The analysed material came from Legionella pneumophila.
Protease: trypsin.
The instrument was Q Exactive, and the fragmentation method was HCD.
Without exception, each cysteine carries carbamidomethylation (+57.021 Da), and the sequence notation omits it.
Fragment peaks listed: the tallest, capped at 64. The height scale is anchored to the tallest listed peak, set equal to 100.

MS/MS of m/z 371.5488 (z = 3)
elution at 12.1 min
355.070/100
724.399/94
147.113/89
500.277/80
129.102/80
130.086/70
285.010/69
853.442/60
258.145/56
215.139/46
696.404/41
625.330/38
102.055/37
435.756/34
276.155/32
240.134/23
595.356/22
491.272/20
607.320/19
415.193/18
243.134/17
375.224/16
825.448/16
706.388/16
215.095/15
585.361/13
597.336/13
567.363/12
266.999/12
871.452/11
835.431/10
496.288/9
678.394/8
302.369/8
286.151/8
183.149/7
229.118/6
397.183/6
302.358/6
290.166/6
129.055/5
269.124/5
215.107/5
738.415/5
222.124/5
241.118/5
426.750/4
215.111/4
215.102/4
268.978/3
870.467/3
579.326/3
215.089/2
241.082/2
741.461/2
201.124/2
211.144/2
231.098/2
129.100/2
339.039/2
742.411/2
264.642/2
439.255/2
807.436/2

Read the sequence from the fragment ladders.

Precursor: m/z 371.5488; charge: 3+; neutral mass: 1111.625 Da.

The y ladder begins at 19.018 (water plus a proton) and is read from the C-terminus:
y1 147.113: +128.095 = K
y2 276.155: +129.042 = E
y3 375.224: +99.069 = V
y5 585.361: +210.137 = a gap consistent with L/I + P
y6 741.461: +156.100 = R
Step from the last y ion to MH+: 371.17 = residues not identified by this step

The b series is read from the N-terminus and starts from a proton (1.007):
b2 243.134: +242.127 = a gap consistent with E + L/I, or K + N
b? 625.330: +382.196 = residues not identified by this step
b? 738.415: +113.085 = L/I
MH+ less water exceeds the last b ion by 356.21, corresponding to residues not identified by this step

Joining the ladders at b 243.134 and y 741.461: 129.04 = E
Joining the ladders at b 625.330 and y 585.361: 97.05 = P

Combined: <gap 242.127>ERPLVEK. These steps give only the mass of each gap. Mass does not tell L from I, so L stands for either.

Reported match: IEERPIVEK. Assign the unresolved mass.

242.127 Da is IE, whose residues add up to 242.127.
Its calculated mass is 1111.624 Da, and the precursor gives 1111.625.

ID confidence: 0.99
Fragment ions: E immonium (102.055); y1-H2O (129.102); y1-NH3 (130.086); y1 (147.113); int PI-CO (183.149); int VE-CO (201.124); int PI (211.144); a2 (215.139); int VE (229.118); b2 (243.134); y2-H2O (258.145); b4^2 (264.642); y2 (276.155); int ER (286.151); y3 (375.224); int EER-H2O (397.183); int EER (415.193); y7-H2O^2 (426.750); y7^2 (435.756); int PIVE (439.255); y8-H2O^2 (491.272); int ERPI (496.288); y8^2 (500.277); y5 (585.361); a5 (597.336); b5-H2O (607.320); b5 (625.330); b6 (738.415); y6 (741.461)